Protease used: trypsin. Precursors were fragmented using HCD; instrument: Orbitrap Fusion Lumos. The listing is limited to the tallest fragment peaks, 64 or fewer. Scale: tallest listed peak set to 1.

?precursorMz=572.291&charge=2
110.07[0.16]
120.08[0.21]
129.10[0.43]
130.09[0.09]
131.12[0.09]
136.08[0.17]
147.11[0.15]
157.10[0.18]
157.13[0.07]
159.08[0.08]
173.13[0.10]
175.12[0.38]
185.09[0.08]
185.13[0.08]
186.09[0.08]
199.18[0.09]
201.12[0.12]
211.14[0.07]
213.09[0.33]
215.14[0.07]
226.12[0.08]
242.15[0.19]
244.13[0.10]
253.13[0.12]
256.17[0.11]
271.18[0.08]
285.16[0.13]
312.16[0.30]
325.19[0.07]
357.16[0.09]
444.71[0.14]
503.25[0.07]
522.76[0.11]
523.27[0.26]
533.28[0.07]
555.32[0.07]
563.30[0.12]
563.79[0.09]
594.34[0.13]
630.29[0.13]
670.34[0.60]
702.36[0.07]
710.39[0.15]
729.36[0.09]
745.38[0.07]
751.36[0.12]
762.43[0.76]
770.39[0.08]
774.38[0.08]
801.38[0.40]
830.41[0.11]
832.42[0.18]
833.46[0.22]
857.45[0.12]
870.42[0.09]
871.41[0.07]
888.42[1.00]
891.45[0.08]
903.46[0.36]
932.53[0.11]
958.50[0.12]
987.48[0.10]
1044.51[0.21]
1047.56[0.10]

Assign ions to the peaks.
888.42 = y7 | 670.34 = y5 | 129.10 = a2 | 801.38 = y6 | 523.27 = y4 | 1044.51 = y9 | 120.08 = Imm-F | 157.10 = b2 | 110.07 = Imm-H | 444.71 = y7^2 | 253.13 = y2 | 522.76 = y9^2 | 256.17 = b3 | 244.13 = int GVS | 987.48 = y8 | 226.12 = int GVS-H2O | 891.45 = b8 | 325.19 = b4-H2O

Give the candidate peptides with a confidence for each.
1) VGVSMFNRPH [secure, 99%]

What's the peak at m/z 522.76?
The signal at m/z 522.76 is annotated y9^2: the last 9 residues (GVSMFNRPH), charge 2+.

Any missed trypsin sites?
Count: 0.

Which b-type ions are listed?
b2, b3 and b8.

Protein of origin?
Transmembrane protein 14C (TMEM14C, Q9P0S9), residues 103 to 112.